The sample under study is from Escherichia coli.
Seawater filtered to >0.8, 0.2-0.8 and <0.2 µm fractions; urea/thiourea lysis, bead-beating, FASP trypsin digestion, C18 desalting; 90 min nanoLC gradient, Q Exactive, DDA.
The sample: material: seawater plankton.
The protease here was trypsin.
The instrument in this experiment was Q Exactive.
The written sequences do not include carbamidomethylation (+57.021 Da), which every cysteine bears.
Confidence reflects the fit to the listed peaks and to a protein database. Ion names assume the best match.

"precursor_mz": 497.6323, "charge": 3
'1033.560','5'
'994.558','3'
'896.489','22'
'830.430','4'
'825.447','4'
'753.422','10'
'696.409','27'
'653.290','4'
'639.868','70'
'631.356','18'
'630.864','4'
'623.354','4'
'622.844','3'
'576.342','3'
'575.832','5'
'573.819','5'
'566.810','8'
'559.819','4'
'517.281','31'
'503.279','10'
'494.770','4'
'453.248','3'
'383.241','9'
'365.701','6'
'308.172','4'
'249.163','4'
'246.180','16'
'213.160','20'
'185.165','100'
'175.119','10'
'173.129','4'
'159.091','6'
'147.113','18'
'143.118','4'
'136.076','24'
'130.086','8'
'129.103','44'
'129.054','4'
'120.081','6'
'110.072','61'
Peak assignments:
147.113,y1
246.180,y2
383.241,y3
696.409,y6
753.422,y7
994.558,y9
575.832,y10^2
639.868,y11^2
213.160,b2
249.163,b4^2
623.354,b11^2
129.103,y1-18
130.086,y1-17
630.864,y11-18^2
631.356,y11-17^2
185.165,a2
308.172,int AHV
110.072,Imm-H
Match: VIQRLQGEIAHVK [0.99]
Monoisotopic mass: 1489.8729 Da
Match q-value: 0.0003
Taxon: Homo sapiens
Neutral mass: 1489.875 Da